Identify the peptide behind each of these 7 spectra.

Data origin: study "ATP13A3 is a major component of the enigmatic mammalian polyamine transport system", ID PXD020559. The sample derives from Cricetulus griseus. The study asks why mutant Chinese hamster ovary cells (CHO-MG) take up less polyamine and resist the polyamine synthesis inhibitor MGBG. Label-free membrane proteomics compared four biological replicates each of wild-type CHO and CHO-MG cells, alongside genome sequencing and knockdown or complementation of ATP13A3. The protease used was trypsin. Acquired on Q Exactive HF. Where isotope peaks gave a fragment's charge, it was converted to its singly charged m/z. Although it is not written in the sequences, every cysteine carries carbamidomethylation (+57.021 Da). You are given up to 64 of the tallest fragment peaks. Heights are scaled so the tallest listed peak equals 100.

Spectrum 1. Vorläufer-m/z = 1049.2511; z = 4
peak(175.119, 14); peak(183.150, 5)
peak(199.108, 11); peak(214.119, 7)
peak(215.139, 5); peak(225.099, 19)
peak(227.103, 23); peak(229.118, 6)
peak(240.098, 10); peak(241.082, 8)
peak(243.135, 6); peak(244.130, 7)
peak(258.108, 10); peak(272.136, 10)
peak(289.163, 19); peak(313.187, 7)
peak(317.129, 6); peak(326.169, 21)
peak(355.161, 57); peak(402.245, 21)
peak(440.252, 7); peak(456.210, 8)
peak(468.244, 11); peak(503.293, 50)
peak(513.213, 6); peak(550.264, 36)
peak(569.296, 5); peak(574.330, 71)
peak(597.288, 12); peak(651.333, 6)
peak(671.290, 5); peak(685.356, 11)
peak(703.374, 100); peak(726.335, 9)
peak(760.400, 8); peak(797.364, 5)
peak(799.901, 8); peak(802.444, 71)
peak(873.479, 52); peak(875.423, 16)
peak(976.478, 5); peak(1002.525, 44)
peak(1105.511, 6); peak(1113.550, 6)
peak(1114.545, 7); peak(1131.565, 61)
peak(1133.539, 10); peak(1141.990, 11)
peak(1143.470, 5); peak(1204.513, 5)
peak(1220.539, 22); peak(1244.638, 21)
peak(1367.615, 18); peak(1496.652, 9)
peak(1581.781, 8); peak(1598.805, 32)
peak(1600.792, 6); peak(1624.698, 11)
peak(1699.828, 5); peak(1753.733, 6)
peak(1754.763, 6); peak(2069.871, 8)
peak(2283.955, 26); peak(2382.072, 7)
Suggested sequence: SHPLDPIDTEDFEQECGVNVVLTPEQIEEAVEATINR
Estimated probability: 99%
Close rivals: none in contention
Share of listed intensity explained: 92%
Backbone bonds with an ion: 27 of 36
Peak assignments:
175.12	y1+
199.11	internal TP
214.12	internal VN
215.14	internal LT
225.10	b2+
227.10	internal PE
229.12	internal LD
240.10	internal EQ-H2O
243.14	internal IE
258.11	internal EQ
272.14	y2-NH3+
289.16	y2+
313.19	internal VNV
317.13	internal CGV
326.17	internal PLD
355.16	internal PEQ
402.25	y3+
456.21	internal TPEQ
468.24	internal PEQI
503.29	y4+
550.26	b5+
574.33	y5+
597.29	internal PEQIE
651.33	internal PLDPID
671.29	internal PIDTED
685.36	y6-H2O+
703.37	y6+
726.34	internal PEQIEE
760.40	b7+
799.90	y14++
802.44	y7+
873.48	y8+
875.42	b8+
976.48	b9+
1002.53	y9+
1105.51	b10+
1113.55	y10-H2O+
1114.55	y10-NH3+
1131.57	y10+
1141.99	b20++
1220.54	b11+
1244.64	y11+
1367.62	b12+
1496.65	b13+
1581.78	y14-NH3+
1598.81	y14+
1624.70	b14+
1699.83	y15+
1753.73	b15+
1754.76	b15+ 13C
2069.87	b18+
2382.07	b21+

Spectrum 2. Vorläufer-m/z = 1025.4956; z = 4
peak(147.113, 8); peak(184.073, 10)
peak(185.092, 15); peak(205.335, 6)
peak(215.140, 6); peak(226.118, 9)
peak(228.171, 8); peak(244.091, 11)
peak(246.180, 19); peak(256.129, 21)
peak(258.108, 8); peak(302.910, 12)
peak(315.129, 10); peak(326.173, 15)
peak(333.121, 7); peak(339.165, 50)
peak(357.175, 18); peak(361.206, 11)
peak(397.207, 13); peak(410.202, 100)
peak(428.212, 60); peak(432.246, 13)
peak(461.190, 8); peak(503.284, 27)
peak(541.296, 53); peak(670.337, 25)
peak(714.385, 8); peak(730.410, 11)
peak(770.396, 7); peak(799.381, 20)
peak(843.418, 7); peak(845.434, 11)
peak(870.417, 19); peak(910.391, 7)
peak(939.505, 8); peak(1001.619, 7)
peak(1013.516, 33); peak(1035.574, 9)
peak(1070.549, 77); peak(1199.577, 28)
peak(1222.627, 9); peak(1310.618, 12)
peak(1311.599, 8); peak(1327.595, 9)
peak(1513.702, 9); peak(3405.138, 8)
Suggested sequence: [Acetyl]-AAATALEEAAAPLDALCGLVQDFVM[Oxidation]GQQEGPADQVAADVK
Estimated probability: 90%
Close rivals: none in contention
Share of listed intensity explained: 85%
Backbone bonds with an ion: 19 of 39
Peak assignments:
147.11	y1+
185.09	b2+
226.12	internal GPA
228.17	y2-H2O+
244.09	internal QD
246.18	y2+
256.13	b3+
258.11	internal QE
315.13	internal QEG
326.17	internal PLD
333.12	internal M[Oxidation]GQ
339.17	b4-H2O+
357.18	b4+
361.21	y3+
397.21	internal APLD
410.20	b5-H2O+
428.21	b5+
432.25	y4+
503.28	y5+
541.30	b6+
670.34	b7+
730.41	y7+
799.38	b8+
845.43	y8+
870.42	b9+
1013.52	y10+
1070.55	y11+
1199.58	y12+
1222.63	b13+
1310.62	y13-NH3+

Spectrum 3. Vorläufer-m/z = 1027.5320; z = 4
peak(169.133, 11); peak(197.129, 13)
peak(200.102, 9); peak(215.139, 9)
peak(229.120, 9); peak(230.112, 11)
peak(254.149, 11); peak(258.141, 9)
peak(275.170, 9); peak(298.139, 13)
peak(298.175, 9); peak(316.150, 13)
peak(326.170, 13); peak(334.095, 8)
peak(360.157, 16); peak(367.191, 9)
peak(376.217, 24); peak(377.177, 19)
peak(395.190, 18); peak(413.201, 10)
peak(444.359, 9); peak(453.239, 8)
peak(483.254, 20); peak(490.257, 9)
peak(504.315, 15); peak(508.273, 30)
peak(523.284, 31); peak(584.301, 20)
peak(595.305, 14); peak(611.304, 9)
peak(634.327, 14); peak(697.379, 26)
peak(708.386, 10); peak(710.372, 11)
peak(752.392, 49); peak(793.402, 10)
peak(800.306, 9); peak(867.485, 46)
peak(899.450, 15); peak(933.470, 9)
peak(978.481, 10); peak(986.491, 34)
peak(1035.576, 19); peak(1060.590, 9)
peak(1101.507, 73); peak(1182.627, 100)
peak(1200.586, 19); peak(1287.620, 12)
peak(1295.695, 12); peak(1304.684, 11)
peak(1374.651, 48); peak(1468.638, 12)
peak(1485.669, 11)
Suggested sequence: TPSVAQIGISVELLDSLAQQTPVGSAAVSSVDSFTQFTQK
Estimated probability: 90%
Close rivals: none in contention
Share of listed intensity explained: 75%
Backbone bonds with an ion: 17 of 39
Peak assignments:
169.13	internal PV-CO
197.13	internal PV
200.10	internal AQ
229.12	internal VE
230.11	internal QT
254.15	internal PVG
258.14	a3+
275.17	y2+
298.14	internal SVE-H2O
298.18	internal TPV
316.15	internal SVE
326.17	y5++
367.19	b4-H2O+
376.22	y3+
377.18	internal FTQ
483.25	internal PSVAQ
523.28	y4+
584.30	b6+
634.33	y5-NH3+
697.38	b7+
752.39	y6+
867.49	b9+
899.45	y7+
978.48	y19++
986.49	y8+
1035.58	b11-H2O+
1101.51	y9+
1182.63	b12+
1200.59	y10+
1287.62	y11+
1295.70	b13+
1374.65	y12+

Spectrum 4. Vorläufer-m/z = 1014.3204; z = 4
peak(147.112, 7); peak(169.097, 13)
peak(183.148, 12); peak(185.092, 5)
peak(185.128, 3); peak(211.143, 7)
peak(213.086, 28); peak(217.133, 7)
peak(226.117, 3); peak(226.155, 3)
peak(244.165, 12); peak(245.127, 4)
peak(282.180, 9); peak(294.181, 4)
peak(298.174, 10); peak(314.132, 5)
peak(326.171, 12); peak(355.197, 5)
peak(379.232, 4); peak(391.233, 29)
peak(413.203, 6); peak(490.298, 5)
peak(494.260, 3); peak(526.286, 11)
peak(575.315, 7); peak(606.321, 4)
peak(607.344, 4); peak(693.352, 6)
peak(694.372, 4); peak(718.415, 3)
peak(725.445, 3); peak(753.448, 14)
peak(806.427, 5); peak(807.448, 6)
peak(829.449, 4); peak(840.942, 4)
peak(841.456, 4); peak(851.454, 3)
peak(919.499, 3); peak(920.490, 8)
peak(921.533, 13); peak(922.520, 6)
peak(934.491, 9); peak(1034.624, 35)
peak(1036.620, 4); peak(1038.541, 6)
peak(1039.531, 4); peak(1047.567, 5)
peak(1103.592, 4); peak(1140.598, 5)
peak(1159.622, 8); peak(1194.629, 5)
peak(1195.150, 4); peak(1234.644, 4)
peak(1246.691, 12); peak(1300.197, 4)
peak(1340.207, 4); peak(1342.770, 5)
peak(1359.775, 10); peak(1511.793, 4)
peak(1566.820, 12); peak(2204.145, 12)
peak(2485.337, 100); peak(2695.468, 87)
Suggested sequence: KVPTDVLPALPDIPLPAIQSNYRPLPSLELISSFQPK
Estimated probability: 90%
Close rivals: none in contention
Share of listed intensity explained: 73%
Backbone bonds with an ion: 15 of 36
Peak assignments:
147.11	y1+
169.10	internal PA
185.09	internal PS
185.13	internal AL
211.14	b2-NH3+
213.09	internal PD
226.12	internal QP
226.16	y2-H2O+
244.17	y2+
282.18	internal LPA
298.17	internal VPT
314.13	internal PTD
326.17	internal LPD
355.20	y3-NH3+
379.23	internal PALP
413.20	internal VPTD
494.26	internal PALPD
526.29	internal PTDVL
606.32	y5+
607.34	internal PALPDI
693.35	y6+
725.45	a7+
753.45	b7+
806.43	y7+
919.50	y8+
921.53	b9+
1034.62	b10+
1038.54	y18++
1194.63	y21++
1195.15	y21++ 13C
1234.64	y22-NH3++
1246.69	b12+
1342.77	b13-NH3+
1359.78	b13+
2204.15	y19+
2485.34	y22+
2695.47	y24+

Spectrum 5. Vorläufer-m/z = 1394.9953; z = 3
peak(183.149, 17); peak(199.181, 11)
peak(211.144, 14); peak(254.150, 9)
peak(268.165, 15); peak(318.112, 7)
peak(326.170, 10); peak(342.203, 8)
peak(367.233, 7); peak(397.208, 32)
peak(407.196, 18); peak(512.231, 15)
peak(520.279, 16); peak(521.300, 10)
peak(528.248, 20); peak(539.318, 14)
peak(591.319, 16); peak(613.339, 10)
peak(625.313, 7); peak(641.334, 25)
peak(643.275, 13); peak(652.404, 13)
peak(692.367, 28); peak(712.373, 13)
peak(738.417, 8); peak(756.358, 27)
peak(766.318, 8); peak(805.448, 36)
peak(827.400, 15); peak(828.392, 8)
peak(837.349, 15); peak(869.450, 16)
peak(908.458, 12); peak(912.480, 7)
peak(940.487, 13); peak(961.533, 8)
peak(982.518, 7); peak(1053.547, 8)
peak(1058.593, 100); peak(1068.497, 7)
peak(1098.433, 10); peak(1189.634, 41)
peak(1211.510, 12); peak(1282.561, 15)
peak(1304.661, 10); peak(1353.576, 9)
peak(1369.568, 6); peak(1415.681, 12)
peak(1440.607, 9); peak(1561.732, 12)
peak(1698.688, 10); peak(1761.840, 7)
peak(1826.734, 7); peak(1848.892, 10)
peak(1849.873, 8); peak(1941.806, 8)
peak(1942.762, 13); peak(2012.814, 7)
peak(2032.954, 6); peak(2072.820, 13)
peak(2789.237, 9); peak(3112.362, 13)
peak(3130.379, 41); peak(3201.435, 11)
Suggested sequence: LIDPLGEMLAPSWEEHATCLASAEEQDMPGVLTAIMEK
Estimated probability: 90%
Close rivals: none in contention
Share of listed intensity explained: 68%
Backbone bonds with an ion: 18 of 37
Peak assignments:
183.15	internal PL-CO
199.18	a2+
211.14	internal PL
254.15	internal PGV
268.17	internal PLG
318.11	internal GEM
326.17	internal IDP
342.20	b3+
367.23	internal PGVL
397.21	internal PLGE
407.20	y3+
520.28	y4+
521.30	y10-NH3++
528.25	internal PLGEM
539.32	internal PGVLTA
591.32	y5+
641.33	internal PLGEML
692.37	y6+
738.42	b7+
766.32	internal PSWEEH
805.45	y7+
869.45	b8+
961.53	y9+
982.52	b9+
1053.55	b10+
1058.59	y10+
1189.63	y11+
1304.66	y12+
1415.68	y13-NH3+
1561.73	y14+
1761.84	y16+
1848.89	y17+
1849.87	y17+ 13C
2032.95	y19+
3112.36	y28-H2O+
3130.38	y28+
3201.44	y29+

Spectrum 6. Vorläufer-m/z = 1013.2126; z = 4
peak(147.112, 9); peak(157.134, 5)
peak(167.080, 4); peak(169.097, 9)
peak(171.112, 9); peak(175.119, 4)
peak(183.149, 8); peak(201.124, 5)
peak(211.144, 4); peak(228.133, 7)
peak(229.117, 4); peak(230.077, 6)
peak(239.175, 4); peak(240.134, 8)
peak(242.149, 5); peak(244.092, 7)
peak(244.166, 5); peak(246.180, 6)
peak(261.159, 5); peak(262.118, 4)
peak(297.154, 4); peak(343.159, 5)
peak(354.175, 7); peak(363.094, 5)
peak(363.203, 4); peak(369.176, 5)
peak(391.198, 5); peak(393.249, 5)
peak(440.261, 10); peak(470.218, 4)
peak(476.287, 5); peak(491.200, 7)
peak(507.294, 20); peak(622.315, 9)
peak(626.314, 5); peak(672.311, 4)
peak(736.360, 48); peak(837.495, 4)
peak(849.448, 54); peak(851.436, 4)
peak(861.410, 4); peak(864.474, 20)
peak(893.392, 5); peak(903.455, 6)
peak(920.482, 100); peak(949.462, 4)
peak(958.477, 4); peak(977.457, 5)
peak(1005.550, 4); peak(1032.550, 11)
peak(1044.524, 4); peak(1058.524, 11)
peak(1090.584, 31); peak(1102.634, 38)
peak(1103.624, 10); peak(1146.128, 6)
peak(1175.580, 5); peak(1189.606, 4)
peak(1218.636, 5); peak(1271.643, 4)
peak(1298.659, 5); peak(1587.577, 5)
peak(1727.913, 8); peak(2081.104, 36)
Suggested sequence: GILGYTEDQVVSCNFNSDSHSSTFDAGAGIALNDNFVK
Estimated probability: 90%
Close rivals: none in contention
Share of listed intensity explained: 54%
Backbone bonds with an ion: 13 of 37
Peak assignments:
147.11	y1+
171.11	b2+
228.13	internal QV
230.08	internal ND
242.15	internal AGI
244.09	internal DQ
246.18	y2+
262.12	internal NF
343.16	internal DQV
393.25	y3+
507.29	y4+
622.32	y5+
736.36	y6+
849.45	y7+
903.46	y8-NH3+
920.48	y8+
949.46	a9+
977.46	b9+
1058.52	b10-H2O+
1090.58	y10+
1175.58	b11+
1218.64	y12+

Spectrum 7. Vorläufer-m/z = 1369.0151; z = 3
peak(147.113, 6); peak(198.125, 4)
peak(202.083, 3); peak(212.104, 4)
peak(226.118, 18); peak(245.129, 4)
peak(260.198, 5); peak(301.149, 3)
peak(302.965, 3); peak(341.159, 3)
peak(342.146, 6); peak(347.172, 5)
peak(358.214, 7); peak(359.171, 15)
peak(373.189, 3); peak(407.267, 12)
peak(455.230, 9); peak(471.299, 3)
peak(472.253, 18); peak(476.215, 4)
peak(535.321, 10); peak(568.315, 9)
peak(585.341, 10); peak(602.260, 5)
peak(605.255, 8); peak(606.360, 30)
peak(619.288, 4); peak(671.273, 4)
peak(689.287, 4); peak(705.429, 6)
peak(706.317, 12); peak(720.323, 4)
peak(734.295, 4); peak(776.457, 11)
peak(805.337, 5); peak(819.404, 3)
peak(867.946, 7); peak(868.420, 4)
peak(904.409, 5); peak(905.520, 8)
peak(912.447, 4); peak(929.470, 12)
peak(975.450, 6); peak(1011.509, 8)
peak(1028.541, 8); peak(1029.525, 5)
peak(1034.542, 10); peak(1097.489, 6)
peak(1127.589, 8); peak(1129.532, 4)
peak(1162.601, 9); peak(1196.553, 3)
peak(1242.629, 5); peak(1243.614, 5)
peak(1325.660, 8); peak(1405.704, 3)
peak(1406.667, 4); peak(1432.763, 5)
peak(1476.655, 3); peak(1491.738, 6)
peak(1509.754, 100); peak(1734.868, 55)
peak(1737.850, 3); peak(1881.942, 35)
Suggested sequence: NPFLITNEVVDYISGGGFSNVFPQPSYQEEAVAQFLK
Estimated probability: 99%
Close rivals: none in contention
Share of listed intensity explained: 85%
Backbone bonds with an ion: 24 of 36
Peak assignments:
147.11	y1+
198.13	internal PQ-CO
202.08	internal SN
212.10	b2+
226.12	internal PQ
245.13	internal PF
260.20	y2+
301.15	internal SNV
341.16	b3-H2O+
342.15	b3-NH3+
347.17	internal AQF
358.21	internal PFL
359.17	b3+
373.19	internal FPQ
407.27	y3+
455.23	b4-NH3+
471.30	internal PFLI
472.25	b4+
476.22	internal QPSY
535.32	y4+
568.32	b5-NH3+
585.34	b5+
605.26	internal PSYQE
606.36	y5+
705.43	y6+
734.30	internal PSYQEE
776.46	y7+
819.40	y14++
867.95	y15++
905.52	y8+
912.45	b8-NH3+
929.47	b8+
1011.51	b9-NH3+
1028.54	b9+
1034.54	y9+
1127.59	b10+
1162.60	y10+
1242.63	b11+
1243.61	b11+ 13C
1325.66	y11+
1405.70	b12+
1491.74	y13-H2O+
1509.75	y13+
1734.87	y15+
1881.94	y16+